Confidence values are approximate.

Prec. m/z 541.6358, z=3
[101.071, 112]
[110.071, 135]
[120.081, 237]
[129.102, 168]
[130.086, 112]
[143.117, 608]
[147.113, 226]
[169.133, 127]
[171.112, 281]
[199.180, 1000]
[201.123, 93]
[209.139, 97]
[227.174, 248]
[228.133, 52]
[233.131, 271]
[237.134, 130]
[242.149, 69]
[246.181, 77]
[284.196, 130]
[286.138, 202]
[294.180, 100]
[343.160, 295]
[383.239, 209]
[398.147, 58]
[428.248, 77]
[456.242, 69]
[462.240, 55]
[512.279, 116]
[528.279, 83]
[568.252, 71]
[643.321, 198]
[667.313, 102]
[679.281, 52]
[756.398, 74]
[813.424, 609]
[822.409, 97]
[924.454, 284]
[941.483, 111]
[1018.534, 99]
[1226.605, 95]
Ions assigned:
- immonium Q, 101.071
- immonium H, 110.071
- y1-18, 129.102
- y1-17, 130.086
- LG-28 internal, 143.117
- y1, 147.113
- LG internal, 171.112
- a2, 199.180
- HV-28 internal, 209.139
- b2, 227.174
- GIG internal, 228.133
- HV internal, 237.134
- IQ internal, 242.149
- y2, 246.181
- b3, 284.196
- IGD internal, 286.138
- GIGD internal, 343.160
- y3, 383.239
- MEH internal, 398.147
- y8-18^2, 462.240
- y4, 512.279
- y5, 643.321
- y6, 756.398
- y7, 813.424
- y8-17, 924.454
- y8, 941.483
- y11, 1226.605
Suggested sequence: LLGIGDIQGLMEHVK
How sure: very high
Mods: none
Theoretical neutral mass: 1621.8862 Da
Precursor mass error: -0.4 ppm
Explained intensity: 80%
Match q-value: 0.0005
Protein: Signal recognition particle 54 kDa protein (DASC09_024530, A0AAV5QLT4)
Protein positions: 294-308
Observed mass: 1621.886 Da
Order not shown by the fragments: G5-I7

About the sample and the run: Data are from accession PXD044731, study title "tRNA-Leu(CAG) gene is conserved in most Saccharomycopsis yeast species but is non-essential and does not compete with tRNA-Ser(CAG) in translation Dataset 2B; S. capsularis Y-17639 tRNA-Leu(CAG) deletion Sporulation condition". The sample derives from Saccharomycopsis capsularis. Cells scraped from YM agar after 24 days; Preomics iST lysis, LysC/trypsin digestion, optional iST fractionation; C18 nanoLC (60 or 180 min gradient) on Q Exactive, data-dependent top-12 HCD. Sample conditions: strain: NRRL Y-17639; genotype: tRNA-Leu(CAG) deletion; material: cells; treatment: sporulation condition; medium: YM agar; time: 24 days at 25 °C. The protein sample was treated with trypsin for digestion. The data come from Q Exactive. The software merged each recognised isotope cluster into one peak at charge 1.